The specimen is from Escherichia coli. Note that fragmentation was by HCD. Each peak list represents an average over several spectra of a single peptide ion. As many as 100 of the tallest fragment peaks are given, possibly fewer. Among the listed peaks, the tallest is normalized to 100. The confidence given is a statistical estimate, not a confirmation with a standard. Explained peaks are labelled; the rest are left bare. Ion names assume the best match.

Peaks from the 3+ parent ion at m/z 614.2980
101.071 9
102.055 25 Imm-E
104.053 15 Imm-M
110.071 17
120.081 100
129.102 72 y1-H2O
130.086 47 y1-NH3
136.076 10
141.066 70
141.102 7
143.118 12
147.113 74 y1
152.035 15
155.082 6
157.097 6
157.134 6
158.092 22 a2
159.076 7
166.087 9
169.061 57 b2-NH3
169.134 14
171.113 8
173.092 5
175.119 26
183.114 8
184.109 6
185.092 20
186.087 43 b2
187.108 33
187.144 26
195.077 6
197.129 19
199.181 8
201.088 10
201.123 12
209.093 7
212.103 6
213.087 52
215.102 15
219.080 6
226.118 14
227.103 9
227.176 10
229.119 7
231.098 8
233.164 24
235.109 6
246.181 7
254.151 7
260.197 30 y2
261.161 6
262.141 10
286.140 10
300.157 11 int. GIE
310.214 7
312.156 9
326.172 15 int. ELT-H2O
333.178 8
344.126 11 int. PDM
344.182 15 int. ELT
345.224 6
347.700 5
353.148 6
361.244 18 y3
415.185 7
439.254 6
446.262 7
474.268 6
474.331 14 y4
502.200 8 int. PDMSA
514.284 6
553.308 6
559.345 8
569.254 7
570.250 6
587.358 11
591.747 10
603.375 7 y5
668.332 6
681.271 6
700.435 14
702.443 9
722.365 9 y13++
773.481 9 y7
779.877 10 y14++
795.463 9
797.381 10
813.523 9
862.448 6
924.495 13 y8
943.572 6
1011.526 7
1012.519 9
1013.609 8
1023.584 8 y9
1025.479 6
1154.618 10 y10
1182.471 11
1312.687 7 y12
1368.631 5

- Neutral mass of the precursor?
  1839.872 Da, the result of (m/z minus 1.00728) times 3.

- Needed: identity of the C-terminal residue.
  Residue: lysine (K).

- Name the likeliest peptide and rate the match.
  ANPDMSAMVEGIELTLK and a sodium ion in place of a proton (+21.982 Da), position not fixed by the fragments
Assignment confidence: 99%

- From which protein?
  Protein GrpE (grpE, P09372), residues 112 to 128.

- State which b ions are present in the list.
  b2.

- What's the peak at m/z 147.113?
  Ion: y1. m/z: 147.113. Corresponds to the last residue (K), charge 1+.

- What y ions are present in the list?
  y1, y2, y3, y4, y5, y7, y8, y9, y10, y12, y13 and y14.